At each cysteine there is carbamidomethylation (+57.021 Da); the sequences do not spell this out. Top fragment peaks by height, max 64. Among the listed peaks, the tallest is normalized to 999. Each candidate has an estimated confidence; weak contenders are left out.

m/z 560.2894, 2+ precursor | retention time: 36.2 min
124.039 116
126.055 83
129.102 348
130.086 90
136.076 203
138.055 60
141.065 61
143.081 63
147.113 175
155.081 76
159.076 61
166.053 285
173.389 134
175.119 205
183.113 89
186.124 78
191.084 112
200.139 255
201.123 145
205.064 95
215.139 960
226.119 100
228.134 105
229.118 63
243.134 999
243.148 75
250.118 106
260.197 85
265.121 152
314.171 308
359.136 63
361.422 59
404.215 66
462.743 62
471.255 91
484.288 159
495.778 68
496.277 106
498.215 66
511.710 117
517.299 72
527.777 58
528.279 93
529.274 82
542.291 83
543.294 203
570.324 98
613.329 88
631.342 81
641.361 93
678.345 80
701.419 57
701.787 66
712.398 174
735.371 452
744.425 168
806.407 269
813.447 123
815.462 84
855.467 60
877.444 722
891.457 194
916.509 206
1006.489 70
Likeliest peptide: IEAAGGKVEVM[+15.9949] (firm, 99%)
Modifications: oxidation on M11 | Molecular formula: C47H82N12O17S | Error: +0.1 ppm | Explained intensity: 47% | Bond coverage: 7 of 10 | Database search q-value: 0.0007 | Observed mass: 1118.564 Da | Stretches of unproven order: G6-E9
Assignments: 143.081 is AA internal, 166.053 is y1, 186.124 is GK internal, 201.123 is y2-CH4SO, 215.139 is a2, 229.118 is VE internal, 243.134 is b2, 265.121 is y2, 314.171 is b3, 678.345 is y6, 735.371 is y7, 806.407 is y8, 813.447 is y9-CH4SO, 877.444 is y9, 1006.489 is y10

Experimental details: Conditions of this sample: organism: human gut microbiota; material: fecal microbes (stool). Digestion of the proteins employed trypsin. Instrument and fragmentation method: Orbitrap Fusion, HCD.